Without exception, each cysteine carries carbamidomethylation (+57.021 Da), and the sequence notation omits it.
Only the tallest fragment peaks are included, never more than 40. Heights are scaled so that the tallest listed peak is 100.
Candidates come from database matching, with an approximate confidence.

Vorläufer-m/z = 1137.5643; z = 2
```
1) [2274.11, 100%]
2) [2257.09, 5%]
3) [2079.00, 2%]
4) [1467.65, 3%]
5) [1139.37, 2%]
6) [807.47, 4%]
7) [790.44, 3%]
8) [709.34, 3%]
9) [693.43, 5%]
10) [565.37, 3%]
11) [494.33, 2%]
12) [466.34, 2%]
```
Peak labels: 709.34 -> y(6), 1467.65 -> y(12), 494.33 -> b(5), 565.37 -> b(6), 693.43 -> b(7), 807.47 -> b(8), 790.44 -> b(8)-NH3, 466.34 -> a(5), 2274.11 -> precursor
Assignment: GPILLAQNPICDCLGFGICR, 90%
Precursor error: +0.9 ppm | Matched intensity: 93% | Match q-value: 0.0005 | Protein match: Polynucleotide 5'-hydroxyl-kinase NOL9 (Nol9, Q3TZX8) | Stretches of unproven order: G1-L5, P9-L14, G15-R20

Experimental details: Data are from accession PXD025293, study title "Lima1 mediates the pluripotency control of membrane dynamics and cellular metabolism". Sample: Mus musculus. The protease here was trypsin. Analysis was carried out on timsTOF Pro. Charge deconvolution was applied to those fragments whose charge was readable.